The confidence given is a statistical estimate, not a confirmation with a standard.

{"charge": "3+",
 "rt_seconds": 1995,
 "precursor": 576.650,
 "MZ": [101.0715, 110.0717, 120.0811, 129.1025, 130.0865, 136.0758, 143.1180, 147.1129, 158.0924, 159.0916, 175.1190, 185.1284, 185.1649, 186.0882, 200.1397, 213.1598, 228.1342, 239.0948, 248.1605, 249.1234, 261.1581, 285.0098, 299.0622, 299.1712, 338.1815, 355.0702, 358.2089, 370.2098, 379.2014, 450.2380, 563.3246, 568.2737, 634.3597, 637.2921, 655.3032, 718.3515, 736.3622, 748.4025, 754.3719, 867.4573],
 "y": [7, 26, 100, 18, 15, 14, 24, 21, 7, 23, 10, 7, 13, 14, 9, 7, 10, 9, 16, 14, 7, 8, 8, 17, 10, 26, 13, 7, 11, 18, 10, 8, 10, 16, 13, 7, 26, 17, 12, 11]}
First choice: TVHTESVLLNAIAMTK
Estimated confidence: 0.99
Mods: none | Molecular formula: C75H130N20O24S | Calculated monoisotopic mass: 1726.9288 Da | Backbone bonds with an ion: 12 of 15 | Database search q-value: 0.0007 | Measured neutral mass: 1726.928 Da
What each peak is: 110.07 = imm H | 129.10 = y1-18 | 130.09 = y1-17 | 147.11 = y1 | 248.16 = y2 | 299.17 = internal LNA | 338.18 = b3 | 370.21 = internal NAIA | 379.20 = y3 | 450.24 = y4 | 563.32 = y5 | 568.27 = b5 | 634.36 = y6 | 637.29 = b6-18 | 655.30 = b6 | 736.36 = b7-18 | 748.40 = y7 | 754.37 = b7 | 867.46 = b8

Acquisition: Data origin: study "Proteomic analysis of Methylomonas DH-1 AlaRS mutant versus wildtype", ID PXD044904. Organism of origin: Methylomonas sp. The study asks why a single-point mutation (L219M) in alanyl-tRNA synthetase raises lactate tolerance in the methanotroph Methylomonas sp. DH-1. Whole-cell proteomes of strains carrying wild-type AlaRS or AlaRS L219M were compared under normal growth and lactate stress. Experimental condition: strain: DH-1; material: cells; medium: nitrate mineral salts medium with 20% methane. The peptides result from digestion with trypsin. Instrument = Q Exactive Plus; fragmentation = HCD.